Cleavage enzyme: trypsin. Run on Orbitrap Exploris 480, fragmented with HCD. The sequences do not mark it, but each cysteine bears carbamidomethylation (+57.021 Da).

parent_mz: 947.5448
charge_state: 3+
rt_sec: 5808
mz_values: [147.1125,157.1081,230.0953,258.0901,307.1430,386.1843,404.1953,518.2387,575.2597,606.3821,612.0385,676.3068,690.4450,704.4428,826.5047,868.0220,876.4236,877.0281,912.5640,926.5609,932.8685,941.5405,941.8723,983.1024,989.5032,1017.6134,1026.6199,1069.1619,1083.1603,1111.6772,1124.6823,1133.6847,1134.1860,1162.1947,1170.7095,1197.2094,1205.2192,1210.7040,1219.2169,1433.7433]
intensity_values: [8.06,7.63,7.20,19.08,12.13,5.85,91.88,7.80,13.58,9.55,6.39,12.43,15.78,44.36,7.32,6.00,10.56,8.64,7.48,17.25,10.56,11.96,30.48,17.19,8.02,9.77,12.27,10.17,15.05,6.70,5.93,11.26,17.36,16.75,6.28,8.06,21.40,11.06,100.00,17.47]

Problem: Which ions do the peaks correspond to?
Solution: 1219.22 (b23++); 404.20 (y3); 704.44 (b13++); 941.87 (prec-NH3+++); 258.09 (int(PC)); 1433.74 (y13); 1134.19 (b21++ isotope); 926.56 (b17++); 983.10 (b18++); 1162.19 (b22++); 1083.16 (b20++); 575.26 (y5); 676.31 (y6); 1026.62 (b19++); 307.14 (y2); 941.54 (prec-H2O+++); 1133.68 (b21++); 1210.70 (b23-NH3++); 876.42 (y8); 1017.61 (b19-H2O++); 606.38 (b11++); 877.03 (b16++); 147.11 (y1); 989.50 (y9); 518.24 (y4); 826.50 (b15++); 230.10 (int(PC-CO)); 868.02 (b16-H2O++); 1124.68 (b21-H2O++); 386.18 (y3-H2O)

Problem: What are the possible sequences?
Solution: RKLTLTRLASAPVPFTVLSLTGNPCK, probability 99%

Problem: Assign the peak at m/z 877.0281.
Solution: The ion at m/z 877.0281 is b16++, corresponding to the first 16 residues (RKLTLTRLASAPVPFT), charge 2+.

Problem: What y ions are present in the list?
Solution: y1, y2, y3, y4, y5, y6, y8, y9 and y13.

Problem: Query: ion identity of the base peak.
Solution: mz=1219.2169; ion=b23++; description=the first 23 residues (RKLTLTRLASAPVPFTVLSLTGN), charge 2+